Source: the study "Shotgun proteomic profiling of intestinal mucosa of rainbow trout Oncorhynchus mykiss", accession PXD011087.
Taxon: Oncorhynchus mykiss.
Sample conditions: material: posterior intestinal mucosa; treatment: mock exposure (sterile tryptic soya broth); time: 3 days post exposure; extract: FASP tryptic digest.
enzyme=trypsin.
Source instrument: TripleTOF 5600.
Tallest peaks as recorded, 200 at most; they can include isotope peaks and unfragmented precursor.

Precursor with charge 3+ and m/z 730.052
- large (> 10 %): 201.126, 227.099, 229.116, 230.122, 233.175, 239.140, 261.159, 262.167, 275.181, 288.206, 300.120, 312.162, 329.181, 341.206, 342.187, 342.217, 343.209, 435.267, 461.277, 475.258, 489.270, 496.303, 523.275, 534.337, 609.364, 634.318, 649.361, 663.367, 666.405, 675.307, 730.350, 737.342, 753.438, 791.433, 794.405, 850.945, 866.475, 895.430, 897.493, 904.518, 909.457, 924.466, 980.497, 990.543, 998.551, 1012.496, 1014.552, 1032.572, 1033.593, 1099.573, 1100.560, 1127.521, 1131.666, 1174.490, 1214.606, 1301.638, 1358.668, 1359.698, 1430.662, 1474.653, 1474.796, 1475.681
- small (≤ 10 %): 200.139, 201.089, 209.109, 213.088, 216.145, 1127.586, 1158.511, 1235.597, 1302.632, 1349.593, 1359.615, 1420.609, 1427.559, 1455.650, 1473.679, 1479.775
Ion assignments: 288.21 [y2+], 496.30 [y4+], 666.41 [y6+], 753.44 [y7+], 897.49 [y9+], 998.55 [y10+], 1099.57 [y11+], 1214.61 [y12+], 1301.64 [y13+], 1358.67 [y14+], 1473.68 [y15+], 737.34 [y15++], 980.50 [y19++], 229.12 [b2+], 489.27 [b4+], 201.13 [a2+], 461.28 [a4+], 329.18 [SGIA internal], 1302.63 [y13+ isotope]
ID: DIIFLIDGSDTTGSSGIAHIR (fairly high)
Elemental formula: C95H154N26O33 | Calculated mass: 2187.1172 Da | Intensity explained: 37% | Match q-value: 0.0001 | Neutral mass: 2187.134 Da